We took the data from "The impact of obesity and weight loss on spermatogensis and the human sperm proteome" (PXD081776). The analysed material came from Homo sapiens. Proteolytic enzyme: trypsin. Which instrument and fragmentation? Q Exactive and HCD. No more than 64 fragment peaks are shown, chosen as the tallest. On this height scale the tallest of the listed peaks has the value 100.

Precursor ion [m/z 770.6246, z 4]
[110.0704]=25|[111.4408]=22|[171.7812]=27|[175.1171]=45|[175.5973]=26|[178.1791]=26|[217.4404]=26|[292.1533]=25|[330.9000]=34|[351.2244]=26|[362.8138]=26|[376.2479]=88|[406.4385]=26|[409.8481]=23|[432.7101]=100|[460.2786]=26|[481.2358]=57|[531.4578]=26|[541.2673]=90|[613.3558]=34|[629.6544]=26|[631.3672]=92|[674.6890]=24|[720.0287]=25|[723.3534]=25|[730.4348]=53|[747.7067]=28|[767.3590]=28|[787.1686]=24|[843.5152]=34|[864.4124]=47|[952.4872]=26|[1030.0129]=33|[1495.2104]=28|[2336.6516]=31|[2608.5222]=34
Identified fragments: 110.0704: immonium H; 175.1171: y_1; 376.2479: b_1; 432.7101: y_8^2+; 481.2358: y_9^2+; 541.2673: y_5; 613.3558: b_4-18; 631.3672: b_4; 730.4348: b_5; 767.3590: y_7; 843.5152: b_6; 864.4124: y_8
Match: [+304.2071]-APASVLPAAT[+79.9663]PRQS[+79.9663]LGHPPPEPGPDR [0.90]
Elemental formula: C123[13C]7H210N36[15N]2O44P2
Monoisotopic mass: 3078.5014 Da
Precursor mass error: -10.4 ppm
Explained intensity: 52%
Bonds covered: 9 of 25
Protein: cAMP-dependent protein kinase type II-alpha regulatory subunit (PRKAR2A, P13861)
Position in protein: 45-70
Stretches of unproven order: P2-S4, P7-H17, P20-E21, P22-D25